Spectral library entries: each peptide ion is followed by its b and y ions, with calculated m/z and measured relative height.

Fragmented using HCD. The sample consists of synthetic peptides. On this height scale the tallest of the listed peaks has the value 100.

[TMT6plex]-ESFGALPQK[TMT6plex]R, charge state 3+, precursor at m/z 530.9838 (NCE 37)
175.119	39	y1+
359.213	22	b1+
379.248	22	y4++
435.790	6	y5++
446.245	17	b2+
499.819	11	y7++
573.353	11	y8++
593.313	11	b3+
616.869	39	y9++
650.335	67	b4+
708.916	22	b9++
721.372	100	b5+
757.488	28	y4+
834.456	28	b6+
998.631	6	y7+

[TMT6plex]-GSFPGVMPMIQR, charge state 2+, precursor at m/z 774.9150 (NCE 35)
175.119	29	y1+
287.192	13	b1+
303.178	6	y2+
374.224	32	b2+
416.262	3	y3+
514.773	2	y9++
521.292	54	b3+
618.345	1	b4+
644.355	17	y5+
675.366	11	b5+
774.435	100	b6+
874.464	4	y7+
905.475	48	b7+
931.485	7	y8+
1002.528	1	b8+
1028.538	65	y9+
1133.568	10	b9+
1175.606	12	y10+
1246.653	7	b10+
1262.638	8	y11+
1374.711	7	b11+

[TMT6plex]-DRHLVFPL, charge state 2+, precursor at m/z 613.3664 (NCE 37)
229.155	100	y2+
345.197	6	b1+
376.223	51	y3+
425.758	54	b5++
499.293	41	b6++
501.298	9	b2+
547.819	8	b7++
638.357	4	b3+
751.441	9	b4+
850.510	19	b5+
881.536	4	y7+
997.578	15	b6+

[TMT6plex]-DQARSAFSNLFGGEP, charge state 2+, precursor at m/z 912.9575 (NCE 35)
116.071	45	y1+
345.197	27	b1+
473.256	5	b2+
503.269	5	b7++
544.293	4	b3+
546.785	4	b8++
603.807	91	b9++
660.349	79	b10++
700.394	4	b4+
733.883	52	b11++
762.394	51	b12++
787.426	3	b5+
790.905	67	b13++
855.426	100	b14++
858.463	3	b6+
1005.531	4	b7+
1092.564	4	b8+
1206.606	17	b9+
1319.691	9	b10+
1352.659	2	y13+
1466.759	5	b11+
1480.718	6	y14+
1523.780	3	b12+
1580.802	4	b13+
1709.844	2	b14+

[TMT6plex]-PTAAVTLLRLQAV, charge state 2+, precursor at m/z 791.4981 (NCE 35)
118.086	5	y1+
189.123	7	y2+
327.223	6	b1+
428.271	65	b2+
499.308	81	b3+
542.348	9	y10++
570.345	100	b4+
576.869	93	b9++
586.367	19	y5+
633.411	19	b10++
669.413	83	b5+
697.440	83	b11++
699.451	23	y6+
732.959	59	b12++
770.461	92	b6+
812.535	16	y7+
883.545	73	b7+
913.583	66	y8+
996.629	37	b8+
1012.651	47	y9+
1083.688	65	y10+
1154.726	56	y11+
1255.773	44	y12+

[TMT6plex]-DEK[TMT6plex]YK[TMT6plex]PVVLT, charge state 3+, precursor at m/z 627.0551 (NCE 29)
120.066	43	y1+
233.150	57	y2+
345.197	100	b1+
416.252	29	b3++
474.240	29	b2+
497.784	29	b4++
528.339	29	y5+
676.413	57	b5++
767.984	29	y9++
774.474	43	b7++
824.008	71	b8++
880.550	14	b9++

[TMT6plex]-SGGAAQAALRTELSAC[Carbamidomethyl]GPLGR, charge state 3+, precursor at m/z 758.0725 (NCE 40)
175.119	56	y1+
232.140	14	y2+
317.202	16	b1+
374.224	5	b2+
431.245	12	b3+
442.277	16	y4+
499.299	26	y5+
502.282	58	b4+
556.822	16	b10++
573.319	56	b5+
607.346	2	b11++
658.841	5	y12++
659.329	21	y6+
671.867	35	b12++
701.378	51	b6+
715.383	5	y13++
728.409	21	b13++
730.366	21	y7+
750.901	5	y14++
771.925	33	b14++
772.415	58	b7+
786.420	7	y15++
807.444	26	b15++
817.398	44	y8+
843.452	47	b8+
850.449	7	y16++
885.968	7	y17++
887.459	33	b16++
915.970	60	b17++
921.486	5	y18++
930.483	49	y9+
949.997	5	y19++
956.536	14	b9+
964.497	5	b18++
978.508	21	y20++
1021.039	5	b19++
1049.549	26	b20++
1059.525	100	y10+
1160.573	58	y11+
1429.758	5	y13+